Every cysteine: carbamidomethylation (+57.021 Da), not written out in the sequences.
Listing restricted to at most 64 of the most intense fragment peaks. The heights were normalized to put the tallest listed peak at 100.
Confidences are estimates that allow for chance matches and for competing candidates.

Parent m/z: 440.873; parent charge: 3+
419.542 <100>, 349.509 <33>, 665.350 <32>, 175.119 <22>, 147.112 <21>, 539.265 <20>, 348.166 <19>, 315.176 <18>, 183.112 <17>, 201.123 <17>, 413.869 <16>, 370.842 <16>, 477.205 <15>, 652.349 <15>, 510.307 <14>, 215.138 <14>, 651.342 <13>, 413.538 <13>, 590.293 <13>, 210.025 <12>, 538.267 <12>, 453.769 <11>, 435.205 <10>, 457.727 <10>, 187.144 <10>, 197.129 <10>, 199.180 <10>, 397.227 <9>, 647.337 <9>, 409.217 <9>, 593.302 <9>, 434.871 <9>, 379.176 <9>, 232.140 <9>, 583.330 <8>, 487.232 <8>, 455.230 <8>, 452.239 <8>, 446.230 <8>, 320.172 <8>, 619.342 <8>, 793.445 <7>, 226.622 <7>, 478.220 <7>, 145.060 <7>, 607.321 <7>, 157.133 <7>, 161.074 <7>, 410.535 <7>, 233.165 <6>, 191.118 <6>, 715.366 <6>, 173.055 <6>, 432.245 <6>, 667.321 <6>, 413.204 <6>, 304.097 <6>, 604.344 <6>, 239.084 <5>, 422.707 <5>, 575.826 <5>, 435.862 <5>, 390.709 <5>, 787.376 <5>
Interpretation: (pyro)-QVHEIQSHM(ox)GR
How sure: 99%
PTMs: cyclisation to pyroglutamate on the N-terminus and oxidation on M9
Chemical formula: C54H85N19O18S
Calculated mass: 1319.6041 Da
Intensity explained: 43%
From protein: Golgi SNAP receptor complex member 2 (Gosr2, A0A8C2MW78)
Residues: 11-21
Precursor neutral mass: 1319.597 Da
Ion assignments: {"175.12": "y1", "183.11": "a2", "232.14": "y2", "315.18": "y3-64", "320.17": "a3", "348.17": "b3", "370.84": "y9(3+)", "379.18": "y3", "390.71": "y7-64(2+)", "419.54": "parent-64(3+)", "422.71": "y7(2+)", "434.87": "parent-18(3+)", "435.21": "parent-17(3+)", "452.24": "y4-64", "455.23": "y8-64(2+)", "477.21": "b4", "478.22": "y8-18(2+)", "487.23": "y8(2+)", "539.27": "y5-64", "590.29": "b5", "787.38": "b7-18"}

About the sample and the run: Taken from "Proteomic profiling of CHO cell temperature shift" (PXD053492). Sample organism: Cricetulus griseus. Conditions of this sample: strain: CHO-K1 (monoclonal antibody producing); material: cells; medium: SFM-II; treatment: temperature shift to 31 °C. Protease for the digest: trypsin. Fragmentation: HCD; instrument: Orbitrap Eclipse.